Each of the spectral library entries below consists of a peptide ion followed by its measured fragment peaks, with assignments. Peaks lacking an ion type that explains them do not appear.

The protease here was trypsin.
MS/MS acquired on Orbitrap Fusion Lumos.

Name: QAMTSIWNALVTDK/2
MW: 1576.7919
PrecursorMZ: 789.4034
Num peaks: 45
101.071 8 a1
104.053 23 M immonium
129.102 10 y1-H2O
130.086 5 y1-NH3
147.113 16 y1
159.091 7 W immonium
172.108 38 a2
182.092 28 b2-H2O
183.076 8 b2-NH3
200.103 39 b2
205.100 7 int MT-CO
215.085 5 int MT-H2O
233.095 9 int MT
262.140 21 y2
299.171 13 int NAL
301.126 8 int WN
313.132 8 b3-H2O
314.116 28 b3-NH3
331.143 28 b3
345.176 4 y3-H2O
363.187 60 y3
372.165 21 int WNA
398.240 8 int NALV
414.182 4 b4-H2O
415.163 22 b4-NH3
462.255 41 y4
485.253 13 int IWNA
501.207 10 b5-H2O
575.340 25 y5
614.297 12 b6-H2O
646.378 24 y6
760.419 36 y7
800.377 6 b7-H2O
801.366 6 b7-NH3
914.416 10 b8-H2O
929.465 7 y8-NH3
946.497 100 y8
985.457 5 b9-H2O
1059.575 27 y9
1098.536 15 b10-H2O
1146.614 38 y10
1197.612 6 b11-H2O
1247.661 33 y11
1378.700 24 y12
1449.742 5 y13
Probability: 99%

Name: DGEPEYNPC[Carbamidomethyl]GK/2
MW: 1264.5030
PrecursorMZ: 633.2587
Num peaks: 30
102.055 13 E immonium
129.102 2 y1-H2O
136.075 1 Y immonium
145.060 5 a2
147.113 2 y1
173.055 13 b2
187.071 3 int GE
199.107 12 int EP-CO
204.134 4 y2
209.092 1 int EP-H2O
227.102 17 int EP
258.091 3 int PC[Carbamidomethyl]
274.103 2 a3
278.114 1 int YN
284.088 3 b3-H2O
302.097 6 b3
364.164 4 y3
390.165 3 int PEY
443.206 2 y4-H2O
461.216 44 y4
504.207 8 int PEYN
558.234 3 y5-NH3
575.260 12 y5
721.296 1 y6-NH3
738.322 30 y6
849.356 4 y7-H2O
867.361 19 y7
946.403 4 y8-H2O
947.391 3 y8-NH3
964.417 100 y8
Probability: 99%

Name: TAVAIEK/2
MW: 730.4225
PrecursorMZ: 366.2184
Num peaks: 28
102.055 1 E immonium
129.102 14 y1-H2O
130.086 8 y1-NH3
143.118 12 int AV-CO
145.097 100 a2
147.112 19 y1
155.081 2 b2-H2O
157.133 10 int AI-CO
171.113 18 int AV
173.092 39 b2
185.128 9 int AI
215.138 4 int IE-CO
242.149 12 int AVA
243.132 7 int IE
254.150 2 b3-H2O
258.144 40 y2-H2O
272.161 4 b3
276.155 36 y2
284.197 9 int VAI
314.170 4 int AIE
343.199 1 b4
355.235 3 int AVAI
389.238 22 y3
413.236 4 int VAIE
460.276 38 y4
541.335 1 y5-H2O
559.344 31 y5
630.379 11 y6
Probability: 99%

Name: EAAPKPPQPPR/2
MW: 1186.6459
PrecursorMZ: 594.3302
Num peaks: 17
169.096 2 int AP
173.091 3 a2
175.118 2 y1
201.086 6 b2
226.155 26 int PK
272.124 3 b3
297.190 3 int APK
297.671 2 b6 2+
352.194 2 y3-NH3
369.222 3 y3
479.267 2 b5-H2O
494.289 4 y9 2+
691.386 100 b7
819.469 3 y7
916.532 31 y8
987.580 2 y9
1187.652 50 precursor
Probability: 99%